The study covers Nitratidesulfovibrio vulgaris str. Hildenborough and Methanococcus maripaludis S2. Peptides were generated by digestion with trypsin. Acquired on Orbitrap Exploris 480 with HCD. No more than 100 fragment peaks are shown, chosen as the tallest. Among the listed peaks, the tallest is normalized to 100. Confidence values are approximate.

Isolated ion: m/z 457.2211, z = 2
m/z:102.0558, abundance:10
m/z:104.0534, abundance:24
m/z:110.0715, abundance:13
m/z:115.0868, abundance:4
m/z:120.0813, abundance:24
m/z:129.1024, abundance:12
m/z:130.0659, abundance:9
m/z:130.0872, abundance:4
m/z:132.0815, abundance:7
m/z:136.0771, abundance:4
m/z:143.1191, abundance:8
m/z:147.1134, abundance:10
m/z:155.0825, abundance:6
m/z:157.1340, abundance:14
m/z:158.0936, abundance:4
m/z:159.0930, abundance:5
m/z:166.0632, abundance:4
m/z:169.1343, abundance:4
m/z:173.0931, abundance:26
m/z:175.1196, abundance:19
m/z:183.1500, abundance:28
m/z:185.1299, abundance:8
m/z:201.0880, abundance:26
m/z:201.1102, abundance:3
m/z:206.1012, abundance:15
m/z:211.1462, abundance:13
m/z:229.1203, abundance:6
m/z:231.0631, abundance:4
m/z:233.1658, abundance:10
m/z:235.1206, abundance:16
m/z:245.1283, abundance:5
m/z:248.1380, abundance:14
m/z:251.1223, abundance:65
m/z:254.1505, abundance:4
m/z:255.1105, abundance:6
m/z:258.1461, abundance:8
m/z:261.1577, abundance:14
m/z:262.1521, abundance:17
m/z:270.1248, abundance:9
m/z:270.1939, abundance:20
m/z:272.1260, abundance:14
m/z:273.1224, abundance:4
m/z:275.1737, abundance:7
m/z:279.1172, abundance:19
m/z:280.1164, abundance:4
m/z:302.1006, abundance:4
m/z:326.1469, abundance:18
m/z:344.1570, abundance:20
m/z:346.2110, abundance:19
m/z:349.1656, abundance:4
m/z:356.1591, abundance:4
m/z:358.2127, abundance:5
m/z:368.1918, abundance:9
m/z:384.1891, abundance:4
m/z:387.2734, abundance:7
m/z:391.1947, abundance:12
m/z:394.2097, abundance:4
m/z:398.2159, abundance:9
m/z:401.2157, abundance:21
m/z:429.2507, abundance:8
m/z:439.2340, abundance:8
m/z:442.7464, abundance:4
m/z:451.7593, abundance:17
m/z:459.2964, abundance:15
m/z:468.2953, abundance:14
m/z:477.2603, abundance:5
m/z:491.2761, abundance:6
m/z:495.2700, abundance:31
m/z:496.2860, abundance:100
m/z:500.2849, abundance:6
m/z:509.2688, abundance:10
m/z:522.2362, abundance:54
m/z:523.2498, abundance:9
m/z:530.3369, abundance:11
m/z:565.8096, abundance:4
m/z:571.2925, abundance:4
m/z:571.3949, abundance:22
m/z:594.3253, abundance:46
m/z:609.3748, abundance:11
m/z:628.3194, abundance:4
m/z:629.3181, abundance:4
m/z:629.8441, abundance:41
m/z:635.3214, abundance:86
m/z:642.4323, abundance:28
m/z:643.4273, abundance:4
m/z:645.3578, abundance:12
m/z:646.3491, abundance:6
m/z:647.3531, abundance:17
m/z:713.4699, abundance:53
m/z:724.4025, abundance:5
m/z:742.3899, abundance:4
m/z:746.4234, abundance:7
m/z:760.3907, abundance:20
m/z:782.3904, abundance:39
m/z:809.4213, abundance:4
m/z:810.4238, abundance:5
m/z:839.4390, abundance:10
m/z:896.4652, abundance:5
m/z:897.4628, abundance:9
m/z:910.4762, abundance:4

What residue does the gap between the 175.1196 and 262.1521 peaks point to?
The peaks are 87.0325 apart, matching serine (S) with residue mass 87.0320.

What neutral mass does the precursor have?
Subtract 1.00728 from the m/z and multiply the result by 2: 912.428 Da.

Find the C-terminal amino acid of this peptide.
Arginine, symbol R.

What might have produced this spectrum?
MFIMESR (99%)

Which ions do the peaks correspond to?
175.1196 is y1, 262.1521 is y2, 391.1947 is y3, 522.2362 is y4, 635.3214 is y5, 782.3904 is y6, 279.1172 is b2, 158.0936 is y1-NH3, 245.1283 is y2-NH3, 251.1223 is a2, 102.0558 is E immonium, 104.0534 is M immonium, 120.0813 is F immonium
Probably co-isolated: RLPEIDDALAQK, charge 3, m/z 456.92; its peaks: 147.1134 is y1, 270.1939 is b2, 275.1737 is y2, 346.2110 is y3, 459.2964 is y4, 496.2860 is b4, 609.3748 is b5, 645.3578 is y6, 724.4025 is b6, 760.3907 is y7